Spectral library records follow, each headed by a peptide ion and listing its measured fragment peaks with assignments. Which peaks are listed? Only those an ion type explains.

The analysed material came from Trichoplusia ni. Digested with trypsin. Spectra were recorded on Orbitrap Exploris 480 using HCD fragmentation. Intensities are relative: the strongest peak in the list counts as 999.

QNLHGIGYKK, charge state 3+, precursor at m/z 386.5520
129.102 999 (y1-H2O)
130.086 202 (y1-NH3)
136.076 163 (imm Y)
147.113 249 (y1)
225.099 39 (b2-H2O)
226.082 54 (b2-NH3)
238.125 96 (b4-H2O(2+))
248.150 61 (y4(2+))
251.151 50 (int. LH)
257.196 44 (y2-H2O)
266.635 37 (b5-H2O(2+))
267.126 33 (b5-NH3(2+))
275.207 99 (y2)
292.165 40 (int. YK)
333.203 36 (y6(2+))
338.183 65 (b3-H2O)
351.687 30 (b7-H2O(2+))
365.194 44 (int. NLH)
380.550 62 (precursor-H2O(3+))
380.880 111 (precursor-NH3(3+))
401.732 125 (y7(2+))
438.270 33 (y3)
458.273 33 (y8(2+))
476.225 75 (b4-NH3)
495.293 237 (y4)
506.271 49 (b9(2+))
532.264 53 (b5-H2O)
533.247 180 (b5-NH3)
646.332 49 (b6-NH3)
665.397 166 (y6)
703.356 60 (b7-NH3)
P(correct): 99%

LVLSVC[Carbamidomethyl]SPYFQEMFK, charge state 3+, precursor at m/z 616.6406
120.081 663 (imm F)
129.103 141 (y1-H2O)
130.086 110 (y1-NH3)
133.043 336 (imm C(cam))
136.076 482 (imm Y)
147.113 323 (y1)
185.165 999 (a2)
201.123 165 (int. LS)
213.159 810 (b2)
233.128 349 (int. PY-CO)
261.123 166 (int. PY)
276.135 136 (int. FQ)
294.181 254 (y2)
389.148 123 (int. QEM)
395.267 240 (b4-H2O)
413.277 171 (b4)
494.335 147 (b5-H2O)
545.258 170 (y8(2+))
554.266 223 (y4)
665.294 271 (y5-NH3)
682.326 243 (y5)
829.391 822 (y6)
992.457 297 (y7)
1089.504 644 (y8)
1176.546 305 (y9)
P(correct): 99%